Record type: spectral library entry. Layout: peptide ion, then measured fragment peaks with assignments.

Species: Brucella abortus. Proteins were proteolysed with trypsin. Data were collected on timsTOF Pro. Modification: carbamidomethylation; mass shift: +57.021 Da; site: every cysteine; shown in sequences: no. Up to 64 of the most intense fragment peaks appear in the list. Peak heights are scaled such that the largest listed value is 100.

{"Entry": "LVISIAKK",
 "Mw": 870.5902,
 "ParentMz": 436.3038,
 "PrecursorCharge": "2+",
 "peak_list": [[208.1414, 8], [235.1024, 6], [272.1600, 4, "int(SIA)"], [275.2119, 7, "y2"], [281.2262, 8], [296.8448, 9], [312.1577, 6], [330.2255, 8, "y6²⁺"], [331.2449, 8], [344.2002, 6], [346.2391, 15], [346.2480, 7, "y3"], [357.2572, 4], [373.2202, 6], [381.2166, 6], [381.8383, 5], [385.1534, 5], [385.2441, 26, "int(ISIA)"], [387.2041, 8], [387.2435, 12], [391.1778, 9], [396.2428, 7], [400.2531, 5], [429.2572, 5], [430.2880, 7], [441.2594, 5], [445.2300, 7], [488.4838, 3], [511.2044, 8], [513.3297, 6], [519.2595, 9], [525.3394, 5], [528.3489, 3, "y5-H2O"], [531.3505, 11], [533.3181, 8], [546.3583, 29, "y5"], [547.3648, 31], [566.2978, 4], [578.7902, 6], [591.3496, 7], [597.3218, 5], [614.2444, 4], [627.3672, 6], [628.0853, 6], [632.3787, 12], [633.3348, 2], [636.2633, 6], [641.4185, 5], [645.3505, 7], [659.2145, 3], [659.4499, 100, "y6"], [659.4911, 4], [660.4349, 4], [661.4323, 7], [662.4671, 5], [663.3763, 6], [725.4282, 4], [726.4308, 5], [734.3911, 5], [743.4530, 17], [746.4647, 6], [758.5150, 14, "y7"], [760.5308, 4], [845.4088, 6]]}
Match probability: 98%

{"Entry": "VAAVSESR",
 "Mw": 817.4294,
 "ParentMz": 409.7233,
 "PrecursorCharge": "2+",
 "peak_list": [[244.1275, 17], [245.1232, 7, "y2-NH3"], [255.0065, 11], [262.1490, 14, "y2"], [287.9607, 9], [305.1166, 7], [310.1047, 6], [323.1332, 7], [324.1502, 10], [329.1846, 4, "int(AAVS)"], [338.1427, 8], [339.8075, 18], [349.1299, 9], [351.7890, 6], [355.8293, 13], [356.6409, 10], [357.8099, 13], [368.1926, 7], [369.1778, 9], [374.0192, 5], [374.1754, 7], [375.1378, 7], [385.1845, 5], [391.1873, 9], [400.1866, 6], [416.1792, 9], [425.1790, 5], [428.2113, 6], [431.1261, 6], [431.2609, 6], [438.2011, 5], [443.1942, 7], [444.1715, 7], [445.9722, 7], [460.2130, 10, "y4-H2O"], [461.1987, 5, "y4-NH3"], [478.2259, 66, "y4"], [484.2024, 8], [485.3007, 5], [489.2401, 8], [502.1898, 8], [504.3141, 14], [504.3283, 7], [511.2295, 7], [512.2504, 8], [513.3298, 7], [526.8577, 5], [541.2759, 6], [556.2661, 7], [577.2938, 39, "y5"], [581.3265, 4], [587.3209, 9], [588.3115, 5], [608.3209, 4], [621.3094, 5], [629.3322, 7], [630.3161, 33, "y6-H2O"], [631.2921, 4], [644.3495, 4], [648.3323, 100, "y6"], [659.3895, 7], [689.3619, 5], [704.3605, 10], [719.3684, 69, "y7"]]}
Match probability: 99%